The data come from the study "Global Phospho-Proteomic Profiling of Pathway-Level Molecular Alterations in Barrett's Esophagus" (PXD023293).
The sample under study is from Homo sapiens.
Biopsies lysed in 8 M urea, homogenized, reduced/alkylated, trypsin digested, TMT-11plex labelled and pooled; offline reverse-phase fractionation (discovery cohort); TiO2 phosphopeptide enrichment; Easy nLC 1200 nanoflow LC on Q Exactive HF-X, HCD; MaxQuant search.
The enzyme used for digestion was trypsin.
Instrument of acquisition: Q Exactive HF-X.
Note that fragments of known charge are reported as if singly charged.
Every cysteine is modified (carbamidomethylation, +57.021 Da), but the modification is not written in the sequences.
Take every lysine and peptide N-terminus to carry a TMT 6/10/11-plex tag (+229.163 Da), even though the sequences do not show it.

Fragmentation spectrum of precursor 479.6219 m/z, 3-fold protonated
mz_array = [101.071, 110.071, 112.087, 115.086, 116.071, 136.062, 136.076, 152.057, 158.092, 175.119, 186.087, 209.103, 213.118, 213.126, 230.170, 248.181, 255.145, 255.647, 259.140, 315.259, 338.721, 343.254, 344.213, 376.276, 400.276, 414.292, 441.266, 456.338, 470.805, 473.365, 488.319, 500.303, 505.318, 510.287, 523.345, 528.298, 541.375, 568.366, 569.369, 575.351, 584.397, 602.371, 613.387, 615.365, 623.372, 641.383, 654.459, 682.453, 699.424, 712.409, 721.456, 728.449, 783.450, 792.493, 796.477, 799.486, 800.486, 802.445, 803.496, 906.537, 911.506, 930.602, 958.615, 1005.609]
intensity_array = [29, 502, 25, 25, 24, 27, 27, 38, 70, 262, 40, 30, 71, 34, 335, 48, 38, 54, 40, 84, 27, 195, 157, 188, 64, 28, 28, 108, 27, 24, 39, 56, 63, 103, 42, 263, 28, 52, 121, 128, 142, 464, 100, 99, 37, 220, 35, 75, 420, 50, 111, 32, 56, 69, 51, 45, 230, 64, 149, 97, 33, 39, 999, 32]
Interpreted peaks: 602.37 -> y3, 699.42 -> y4, 230.17 -> tag ion, 528.30 -> b3, 641.38 -> b4, 376.28 -> y1, 344.21 -> b1, 510.29 -> b3-H2O, 613.39 -> a4, 505.32 -> y2, 500.30 -> a3, 796.48 -> y5, 623.37 -> b4-H2O, 441.27 -> b2
Proposed sequence: NPSLPPPEK (prob. 99%)
Calculated monoisotopic mass: 1435.8441 Da | Explained intensity: 35% | Bonds covered: 8 of 8 | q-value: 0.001 | Protein: Dihydropyrimidine dehydrogenase [NADP(+)] (DPYD, Q12882) | Protein positions: 173-181 | Precursor neutral mass: 1435.844 Da | Order taken from the database: none